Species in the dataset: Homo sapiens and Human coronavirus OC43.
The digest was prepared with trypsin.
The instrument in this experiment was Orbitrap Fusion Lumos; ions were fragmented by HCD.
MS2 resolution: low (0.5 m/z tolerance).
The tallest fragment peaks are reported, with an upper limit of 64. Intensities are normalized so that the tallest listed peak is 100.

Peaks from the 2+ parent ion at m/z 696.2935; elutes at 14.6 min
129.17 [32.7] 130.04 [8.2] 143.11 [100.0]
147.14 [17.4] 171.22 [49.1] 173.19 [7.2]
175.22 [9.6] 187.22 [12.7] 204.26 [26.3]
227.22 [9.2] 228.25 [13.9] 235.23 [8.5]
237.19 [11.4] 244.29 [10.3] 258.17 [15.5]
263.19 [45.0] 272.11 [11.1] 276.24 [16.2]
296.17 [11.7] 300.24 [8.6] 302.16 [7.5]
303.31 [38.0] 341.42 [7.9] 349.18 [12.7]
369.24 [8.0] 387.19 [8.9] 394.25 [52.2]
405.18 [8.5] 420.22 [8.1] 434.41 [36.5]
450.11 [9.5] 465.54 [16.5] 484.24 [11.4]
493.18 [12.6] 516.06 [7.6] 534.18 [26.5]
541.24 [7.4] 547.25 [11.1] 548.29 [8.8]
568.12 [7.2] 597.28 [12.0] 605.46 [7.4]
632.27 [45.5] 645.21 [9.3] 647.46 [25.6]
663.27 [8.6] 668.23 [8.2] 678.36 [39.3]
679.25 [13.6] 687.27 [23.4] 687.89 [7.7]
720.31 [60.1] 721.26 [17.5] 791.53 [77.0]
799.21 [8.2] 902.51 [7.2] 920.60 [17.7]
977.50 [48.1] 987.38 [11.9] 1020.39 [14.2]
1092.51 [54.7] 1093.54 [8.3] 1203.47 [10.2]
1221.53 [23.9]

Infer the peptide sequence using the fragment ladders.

The 2+ precursor at m/z 696.2935 corresponds to a neutral mass of 1390.572 Da.

y series, C-terminal end first, starting from the mass of water plus a proton (19.018):
y1 147.14: +128.12 = K/Q
y2 276.24: +129.10 = E
y3 405.18: +128.94 = E
y4 534.18: +129.00 = E
y5 663.27: +129.09 = E
y6 720.31: +57.04 = G
y7 791.53: +71.22 = A
y8 920.60: +129.07 = E
y9 977.50: +56.90 = G
y10 1092.51: +115.01 = D
y11 1221.53: +129.02 = E
What remains between the final y ion and the whole peptide (MH+)? 170.05 = a gap, perhaps A + V, or G + L/I

b series from the N-terminal end, starting value H+ (1.007):
b2 171.22: +170.21 = a gap, perhaps A + V, or G + L/I
b3 300.24: +129.02 = E
b? 987.38: +687.14 = an unassigned stretch
Spacing between the final b ion and MH+ minus water: 386.19 = an unassigned stretch

Reading, N- to C-terminus: [gap 170.21]EDGEAGEEEE(K/Q) (unresolved stretches are given as masses).

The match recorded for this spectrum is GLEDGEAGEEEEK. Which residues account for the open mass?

- GL: calculated 170.106, observed 170.21
Peptide mass: 1390.574 Da (calculated).

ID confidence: 0.99
Annotation: 147.14 = y1 +K, 276.24 = y2 +E, 405.18 = y3 +E, 534.18 = y4 +E, 663.27 = y5 +E, 720.31 = y6 +G, 791.53 = y7 +A, 920.60 = y8 +E, 977.50 = y9 +G, 1092.51 = y10 +D, 1221.53 = y11 +E, 171.22 = b2 +GL, 300.24 = b3 +E, 987.38 = b10, 129.17 = y1-H2O, 258.17 = y2-H2O, 902.51 = y8-H2O, 143.11 = a2, 272.11 = a3, 687.27 = prec-H2O^2, 721.26 = y6 13C, 1093.54 = y10 13C